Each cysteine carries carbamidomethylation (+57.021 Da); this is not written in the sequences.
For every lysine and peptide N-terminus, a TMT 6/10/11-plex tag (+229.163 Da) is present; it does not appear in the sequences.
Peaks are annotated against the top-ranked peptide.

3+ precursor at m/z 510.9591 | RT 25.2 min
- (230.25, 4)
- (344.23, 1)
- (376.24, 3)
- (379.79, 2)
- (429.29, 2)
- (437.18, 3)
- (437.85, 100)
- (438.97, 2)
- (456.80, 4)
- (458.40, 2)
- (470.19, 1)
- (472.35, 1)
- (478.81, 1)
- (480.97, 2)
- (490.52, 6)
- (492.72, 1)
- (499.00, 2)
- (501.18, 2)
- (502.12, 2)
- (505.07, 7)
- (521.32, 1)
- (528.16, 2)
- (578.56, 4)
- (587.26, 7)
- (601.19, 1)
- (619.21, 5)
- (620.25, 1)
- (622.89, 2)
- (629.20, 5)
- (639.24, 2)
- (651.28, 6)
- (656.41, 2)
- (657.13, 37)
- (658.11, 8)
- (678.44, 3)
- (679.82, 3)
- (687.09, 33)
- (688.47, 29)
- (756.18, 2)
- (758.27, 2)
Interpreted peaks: 376.24 (y(1) +K), 619.21 (y(3) +EN), 437.85 (y(5)++ +VR), 622.89 (y(9)++), 528.16 (b(4)), 657.13 (b(5) +E), 456.80 (b(7)++ +VR), 620.25 (y(3) 13C), 658.11 (b(5) 13C)
Leading candidate: GGPSEVRENK
Assignment confidence: 99%
Intensity explained: 53%
Bonds covered: 5 of 9
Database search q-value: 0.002
Source protein: Serine/threonine-protein kinase DCLK1 (Dclk1, Q9JLM8)
Protein positions: 171-180
Protein's organism: Mus musculus
Order taken from the database: G2-S4, V6-R7, E8-N9

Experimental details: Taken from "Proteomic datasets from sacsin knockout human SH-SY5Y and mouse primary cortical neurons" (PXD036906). Organism: Mus musculus. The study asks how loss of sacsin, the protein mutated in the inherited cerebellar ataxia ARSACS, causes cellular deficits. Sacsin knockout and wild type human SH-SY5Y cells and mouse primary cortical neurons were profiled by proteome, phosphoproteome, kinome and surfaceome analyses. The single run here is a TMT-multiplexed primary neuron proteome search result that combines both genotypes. Enzyme used for proteolysis: trypsin. The experiment used CID for fragmentation. Low-resolution MS/MS; allow 0.5 m/z on fragment masses.